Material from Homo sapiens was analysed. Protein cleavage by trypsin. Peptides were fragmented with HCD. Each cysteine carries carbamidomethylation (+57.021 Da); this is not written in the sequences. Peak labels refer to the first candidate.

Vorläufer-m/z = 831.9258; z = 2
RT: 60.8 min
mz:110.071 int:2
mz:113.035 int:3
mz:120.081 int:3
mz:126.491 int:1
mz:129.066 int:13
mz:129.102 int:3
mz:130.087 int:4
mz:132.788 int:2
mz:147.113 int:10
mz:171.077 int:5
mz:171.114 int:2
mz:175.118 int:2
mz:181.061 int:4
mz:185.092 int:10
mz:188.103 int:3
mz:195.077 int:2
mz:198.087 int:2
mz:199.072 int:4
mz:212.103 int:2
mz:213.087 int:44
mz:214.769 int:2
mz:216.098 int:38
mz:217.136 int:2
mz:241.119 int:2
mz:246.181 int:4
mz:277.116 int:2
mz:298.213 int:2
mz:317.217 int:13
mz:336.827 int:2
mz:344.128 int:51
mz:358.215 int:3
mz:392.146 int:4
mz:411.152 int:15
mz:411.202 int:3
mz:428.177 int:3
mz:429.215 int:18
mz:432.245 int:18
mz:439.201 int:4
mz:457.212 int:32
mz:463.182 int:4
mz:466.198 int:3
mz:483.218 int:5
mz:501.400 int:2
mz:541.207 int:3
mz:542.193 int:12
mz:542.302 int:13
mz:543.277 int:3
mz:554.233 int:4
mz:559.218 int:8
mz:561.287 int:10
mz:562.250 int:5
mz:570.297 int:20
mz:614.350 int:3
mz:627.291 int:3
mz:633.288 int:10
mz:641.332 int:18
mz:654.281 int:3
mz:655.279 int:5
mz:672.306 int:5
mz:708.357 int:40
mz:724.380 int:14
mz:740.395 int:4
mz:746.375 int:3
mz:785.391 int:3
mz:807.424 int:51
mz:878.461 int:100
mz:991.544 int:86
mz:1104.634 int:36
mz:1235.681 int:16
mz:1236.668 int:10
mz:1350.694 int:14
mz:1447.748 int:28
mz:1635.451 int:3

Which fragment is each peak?
- 147.113: y1 +K
- 246.181: y2 +V
- 317.217: y3 +A
- 432.245: y4 +D
- 561.287: y5 +E
- 708.357: y6 +F
- 807.424: y7 +V
- 878.461: y8 +A
- 991.544: y9 +L
- 1104.634: y10 +L
- 1235.681: y11 +M
- 1350.694: y12 +D
- 1447.748: y13 +P
- 724.380: y13(2+)
- 216.098: b2 +TN
- 428.177: b4 +PD
- 559.218: b5 +M
- 672.306: b6 +L
- 785.391: b7 +L
- 129.102: y1-H2O
- 130.087: y1-NH3
- 543.277: y5-H2O
- 198.087: b2-H2O
- 199.072: b2-NH3
- 411.152: b4-NH3
- 541.207: b5-H2O
- 542.193: b5-NH3
- 655.279: b6-NH3
- 188.103: a2
- 171.114: int. AV
- 185.092: int. PD-CO
- 212.103: int. NP
- 213.087: int. PD
- 277.116: int. FE
- 298.213: int. LLA
- 344.128: int. PDM
- 358.215: int. MLL
- 392.146: int. FED
- 457.212: int. PDML
- 463.182: int. FEDA
- 570.297: int. PDMLL
- 641.332: int. PDMLLA
- 120.081: imm(F)

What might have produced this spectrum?
TNPDMLLAVFEDAVK
Estimated confidence: confident, 99%

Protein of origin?
Zinc finger C3H1 domain-containing protein (ZFC3H1, O60293), residues 1571 to 1585.